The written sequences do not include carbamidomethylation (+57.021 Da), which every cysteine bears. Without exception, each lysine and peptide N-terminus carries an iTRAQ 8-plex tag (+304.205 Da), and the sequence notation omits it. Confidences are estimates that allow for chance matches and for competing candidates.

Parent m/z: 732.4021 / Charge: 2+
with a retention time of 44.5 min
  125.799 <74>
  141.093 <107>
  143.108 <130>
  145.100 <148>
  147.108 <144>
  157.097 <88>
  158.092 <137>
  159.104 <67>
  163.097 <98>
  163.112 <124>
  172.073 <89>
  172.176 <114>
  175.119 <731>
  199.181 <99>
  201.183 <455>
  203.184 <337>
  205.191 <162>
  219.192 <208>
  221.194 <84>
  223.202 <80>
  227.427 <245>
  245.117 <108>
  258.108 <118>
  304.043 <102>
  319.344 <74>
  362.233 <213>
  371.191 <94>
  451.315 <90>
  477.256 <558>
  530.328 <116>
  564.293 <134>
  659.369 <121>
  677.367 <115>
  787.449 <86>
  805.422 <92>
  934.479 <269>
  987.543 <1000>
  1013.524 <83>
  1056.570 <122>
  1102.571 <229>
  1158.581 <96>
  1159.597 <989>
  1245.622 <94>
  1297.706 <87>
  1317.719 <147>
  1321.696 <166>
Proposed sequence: GN[Deamidated]SLQEILER
Conf.: 0.99
Modified residues: deamidation on N2
Calculated monoisotopic mass: 1462.7934 Da
Share of listed intensity explained: 44%
Measured neutral mass: 1462.790 Da
Order not fixed by the main ion series: I7-E9
Peak annotations: y(1)-NH3 at 158.09, y(1) at 175.12, internal QE at 258.11, b(1) at 362.23, internal LQE at 371.19, b(2) at 477.26, y(4) at 530.33, b(3) at 564.29, y(5) at 659.37, b(4) at 677.37, b(5) at 805.42, b(6) at 934.48, y(8) at 987.54, y(9) at 1102.57

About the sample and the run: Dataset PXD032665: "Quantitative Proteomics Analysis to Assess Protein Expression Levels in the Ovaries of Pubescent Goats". The sample analysed here came from Capra hircus. Digestion of the proteins employed trypsin. Instrument: Q Exactive HF.